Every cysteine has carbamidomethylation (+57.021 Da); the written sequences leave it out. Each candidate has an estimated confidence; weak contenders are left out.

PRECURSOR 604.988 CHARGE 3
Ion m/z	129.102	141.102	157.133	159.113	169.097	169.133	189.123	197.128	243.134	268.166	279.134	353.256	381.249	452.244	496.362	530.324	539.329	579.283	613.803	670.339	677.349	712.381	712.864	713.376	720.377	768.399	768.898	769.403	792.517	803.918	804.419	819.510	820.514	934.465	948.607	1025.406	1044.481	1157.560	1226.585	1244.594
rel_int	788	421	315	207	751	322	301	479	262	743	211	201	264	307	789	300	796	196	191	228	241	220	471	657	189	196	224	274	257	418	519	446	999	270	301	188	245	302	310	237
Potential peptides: {"APVISAEKAYHEQLSVA": "90%"}
Modified residues: none | Elemental formula: C81H129N21O26 | Intensity explained: 29% | Bond coverage: 6 of 16
Fragment assignments: [(141.102, "a2+"), (169.097, "b2+"), (189.123, "y2+"), (268.166, "b3+"), (353.256, "a4+"), (381.249, "b4+"), (712.864, "b13++"), (769.403, "b14++"), (803.918, "b15-H2O++"), (804.419, "b15-H2O++ iso1")]

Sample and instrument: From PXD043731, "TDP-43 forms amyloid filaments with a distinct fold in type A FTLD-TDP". Sample organism: Homo sapiens. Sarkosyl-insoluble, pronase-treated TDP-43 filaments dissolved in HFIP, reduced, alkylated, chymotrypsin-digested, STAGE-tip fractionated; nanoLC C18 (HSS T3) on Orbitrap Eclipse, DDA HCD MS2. The sample was digested using chymotrypsin. The peptide ions were fragmented by HCD; the mass spectrometer was Orbitrap Eclipse.